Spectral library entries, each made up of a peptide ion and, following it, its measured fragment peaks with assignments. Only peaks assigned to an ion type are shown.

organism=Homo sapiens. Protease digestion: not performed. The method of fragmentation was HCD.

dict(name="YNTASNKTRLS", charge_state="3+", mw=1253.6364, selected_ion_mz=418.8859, mz=[136.076,145.097,173.092,188.104,198.088,201.124,216.098,403.230,438.750,476.286,489.273,537.293,537.785,546.294,604.376,718.421,805.454,876.489], rel=[100,12,8,5,4,4,5,8,7,15,11,4,14,6,8,7,24,11], ann=["imm Y","internal TA-CO","internal TA","internal NT-CO","internal NT-H2O","y2-H2O+","internal NT","y7++","y8++","y4+","y9++","y10-H2O++","y10-NH3++","y10++","y5+","y6+","y7+","y8+"])
How sure: very high